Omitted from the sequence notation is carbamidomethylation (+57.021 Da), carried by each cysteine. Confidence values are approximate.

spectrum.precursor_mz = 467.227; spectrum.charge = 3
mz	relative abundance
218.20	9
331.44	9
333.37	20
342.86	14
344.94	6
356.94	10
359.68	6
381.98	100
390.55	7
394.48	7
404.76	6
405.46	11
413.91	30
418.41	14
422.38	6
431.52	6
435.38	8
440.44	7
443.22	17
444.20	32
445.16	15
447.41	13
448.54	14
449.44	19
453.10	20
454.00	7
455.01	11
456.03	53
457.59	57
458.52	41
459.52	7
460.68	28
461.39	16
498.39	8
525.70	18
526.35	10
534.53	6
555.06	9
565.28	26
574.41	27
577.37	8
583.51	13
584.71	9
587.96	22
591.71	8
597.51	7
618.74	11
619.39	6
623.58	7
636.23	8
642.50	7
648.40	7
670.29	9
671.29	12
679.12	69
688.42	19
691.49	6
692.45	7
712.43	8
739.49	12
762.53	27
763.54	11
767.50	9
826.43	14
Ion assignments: 218.20 -> y2, 333.37 -> y3, 574.41 -> y5, 688.42 -> y6, 344.94 -> y6 2+, 418.41 -> y7 2+, 498.39 -> y8 2+, 565.28 -> b4, 712.43 -> b5, 356.94 -> b5 2+, 826.43 -> b6, 413.91 -> b6 2+, 534.53 -> b8 2+, 404.76 -> b6-H2O 2+
Assignment: KFECFNIQDAK
Conf.: secure
Modified residues: only the fixed ones
Monoisotopic mass: 1398.6602 Da
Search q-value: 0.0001
Measured neutral mass: 1398.659 Da

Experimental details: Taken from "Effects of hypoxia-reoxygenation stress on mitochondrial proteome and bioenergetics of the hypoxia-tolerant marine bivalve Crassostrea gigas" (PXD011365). Sampled organism(s): Magallana gigas. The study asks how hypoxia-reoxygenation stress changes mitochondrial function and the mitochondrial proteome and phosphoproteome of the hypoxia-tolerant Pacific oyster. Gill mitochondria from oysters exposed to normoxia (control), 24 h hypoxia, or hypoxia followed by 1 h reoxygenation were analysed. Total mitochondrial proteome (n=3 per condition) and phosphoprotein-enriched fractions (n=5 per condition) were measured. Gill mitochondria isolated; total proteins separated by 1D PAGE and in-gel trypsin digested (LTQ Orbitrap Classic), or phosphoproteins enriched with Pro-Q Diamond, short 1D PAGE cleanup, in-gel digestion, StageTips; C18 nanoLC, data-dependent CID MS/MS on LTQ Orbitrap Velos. Conditions of this sample: material: gill mitochondria; extract: phosphoprotein-enriched mitochondrial proteins. The proteins were cleaved with trypsin. Expect fragment mass errors of up to 0.5 m/z.